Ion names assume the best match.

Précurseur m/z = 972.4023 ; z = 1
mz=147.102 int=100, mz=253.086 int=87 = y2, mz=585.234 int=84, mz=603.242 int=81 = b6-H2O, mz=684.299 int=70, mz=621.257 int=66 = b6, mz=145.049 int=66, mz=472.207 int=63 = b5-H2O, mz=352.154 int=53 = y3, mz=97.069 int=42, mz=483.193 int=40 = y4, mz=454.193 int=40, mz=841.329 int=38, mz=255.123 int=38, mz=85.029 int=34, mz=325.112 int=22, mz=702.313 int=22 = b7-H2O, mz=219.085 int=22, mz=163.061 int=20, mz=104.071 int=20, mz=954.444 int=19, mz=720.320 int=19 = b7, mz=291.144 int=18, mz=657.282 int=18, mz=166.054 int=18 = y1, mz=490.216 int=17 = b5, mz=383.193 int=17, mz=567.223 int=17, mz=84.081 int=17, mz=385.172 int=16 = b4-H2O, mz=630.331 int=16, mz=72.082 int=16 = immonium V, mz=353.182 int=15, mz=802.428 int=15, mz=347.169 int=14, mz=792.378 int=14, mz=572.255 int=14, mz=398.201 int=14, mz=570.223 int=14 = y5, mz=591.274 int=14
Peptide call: AETTSMVSM[Oxidation] (99%)
Elemental formula: C37H65N9O17S2 | Calculated mass: 971.3940 Da | Error: +1.1 ppm | Intensity explained: 39% | Bonds covered: 5 of 8 | Protein: Programmed cell death protein 10 (PDCD10, Q9BUL8) | Location: 12-20 | Organism: Homo sapiens | Order not fixed by the main ion series: A1-T4

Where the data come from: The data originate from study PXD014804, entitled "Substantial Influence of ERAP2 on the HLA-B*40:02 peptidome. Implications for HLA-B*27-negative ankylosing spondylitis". The sample was sourced from Homo sapiens. Which protease was used? None; the peptides were measured undigested. MS/MS on Q Exactive, fragmentation by HCD.